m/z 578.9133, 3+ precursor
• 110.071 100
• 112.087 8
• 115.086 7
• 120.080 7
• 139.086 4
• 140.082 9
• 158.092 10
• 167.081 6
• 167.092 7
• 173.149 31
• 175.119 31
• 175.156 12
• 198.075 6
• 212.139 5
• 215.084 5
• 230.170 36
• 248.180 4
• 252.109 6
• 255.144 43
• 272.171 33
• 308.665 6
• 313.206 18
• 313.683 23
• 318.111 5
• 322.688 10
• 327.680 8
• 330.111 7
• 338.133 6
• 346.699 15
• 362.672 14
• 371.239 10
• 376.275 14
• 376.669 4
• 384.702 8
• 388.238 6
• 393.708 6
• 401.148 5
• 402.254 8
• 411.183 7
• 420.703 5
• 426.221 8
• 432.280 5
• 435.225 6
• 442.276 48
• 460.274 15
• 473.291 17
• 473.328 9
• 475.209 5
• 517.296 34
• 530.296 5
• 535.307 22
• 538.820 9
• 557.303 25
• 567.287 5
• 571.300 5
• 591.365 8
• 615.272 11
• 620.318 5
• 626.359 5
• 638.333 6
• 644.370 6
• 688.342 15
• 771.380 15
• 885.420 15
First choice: [+229.1629]-T[+79.9663]FGHNT[+79.9663]MDAVPR
How sure: 99%
Close rivals: -
Elemental formula: C65[13C]4H110N19[15N]O26P2S
Monoisotopic mass: 1733.7201 Da
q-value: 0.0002
Protein: Solute carrier family 12 member 2 (SLC12A2, P55011)
Location: 212-223
Organism: Homo sapiens
Measured neutral mass: 1733.718 Da
Peak identities:
ion	m/z
imm(H)	110.071
y4	442.276
y2-NH3	255.144
intact tag	230.170
b3-H3PO4	517.296
y2	272.171
y1	175.119
y5	557.303
b2-H3PO4	460.274
y7-H3PO4	771.380
y6	688.342
y8-H3PO4	885.420
b3	615.272
y3	371.239
y1-NH3	158.092
imm(R-NH3)	112.087
b5-H3PO4 2+	384.702
b4-H3PO4 2+	327.680
imm(F)	120.080
b1	411.183
internal HN	252.109
b6-H3PO4 2+	475.209
internal MDA	318.111
b4 2+	376.669

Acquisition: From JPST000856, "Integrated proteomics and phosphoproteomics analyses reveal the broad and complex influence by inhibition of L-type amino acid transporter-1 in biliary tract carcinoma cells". Source organism: Homo sapiens. The sample: strain: HuCCT1; material: biliary tract cancer cells; extract: IMAC phosphopeptide enrichment. Cleavage enzyme: trypsin. Acquisition was done on Q Exactive.